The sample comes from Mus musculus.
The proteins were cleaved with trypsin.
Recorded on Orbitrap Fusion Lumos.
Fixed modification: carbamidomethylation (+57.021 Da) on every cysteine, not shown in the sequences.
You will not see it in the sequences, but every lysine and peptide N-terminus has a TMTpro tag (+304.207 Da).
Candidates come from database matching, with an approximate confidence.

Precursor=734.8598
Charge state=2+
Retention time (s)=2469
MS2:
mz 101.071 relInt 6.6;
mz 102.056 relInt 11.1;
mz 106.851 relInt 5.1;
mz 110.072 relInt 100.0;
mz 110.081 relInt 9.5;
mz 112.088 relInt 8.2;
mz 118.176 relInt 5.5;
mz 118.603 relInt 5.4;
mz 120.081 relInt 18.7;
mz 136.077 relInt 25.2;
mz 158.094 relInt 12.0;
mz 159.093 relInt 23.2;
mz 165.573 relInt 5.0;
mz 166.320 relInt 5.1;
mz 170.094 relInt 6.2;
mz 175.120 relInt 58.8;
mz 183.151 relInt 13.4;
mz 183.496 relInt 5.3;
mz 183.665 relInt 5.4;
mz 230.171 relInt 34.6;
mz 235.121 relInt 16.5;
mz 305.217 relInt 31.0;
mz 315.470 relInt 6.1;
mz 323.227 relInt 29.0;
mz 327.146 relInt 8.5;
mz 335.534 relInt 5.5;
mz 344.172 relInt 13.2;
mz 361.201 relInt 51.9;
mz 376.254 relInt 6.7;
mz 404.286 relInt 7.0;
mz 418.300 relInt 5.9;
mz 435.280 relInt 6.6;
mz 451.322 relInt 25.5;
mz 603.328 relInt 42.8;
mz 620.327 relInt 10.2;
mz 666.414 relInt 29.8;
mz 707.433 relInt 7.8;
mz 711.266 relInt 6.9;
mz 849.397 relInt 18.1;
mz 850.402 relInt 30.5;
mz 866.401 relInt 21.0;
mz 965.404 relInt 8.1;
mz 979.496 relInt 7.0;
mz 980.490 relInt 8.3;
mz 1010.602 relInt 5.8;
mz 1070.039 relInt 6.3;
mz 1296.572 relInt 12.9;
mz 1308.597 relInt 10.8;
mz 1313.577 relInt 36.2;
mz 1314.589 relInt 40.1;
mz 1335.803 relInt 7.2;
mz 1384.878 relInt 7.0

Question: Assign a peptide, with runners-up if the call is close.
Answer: AEDMDLEWR
Confidence in the match: confident

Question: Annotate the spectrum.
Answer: imm(E) = 102.06 | imm(R-NH3) = 112.09 | y1-NH3 = 158.09 | imm(W) = 159.09 | y1 = 175.12 | cleaved tag = 305.22 | y2-NH3 = 344.17 | y2 = 361.20 | b1 = 376.25 | y4 = 603.33 | b3 = 620.33 | y6 = 849.40 | b5 = 866.40

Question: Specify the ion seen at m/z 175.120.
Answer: m/z: 175.120 | Ion: y1 | Description: the last residue (R), charge 1+

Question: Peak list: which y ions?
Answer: y1, y2, y4 and y6.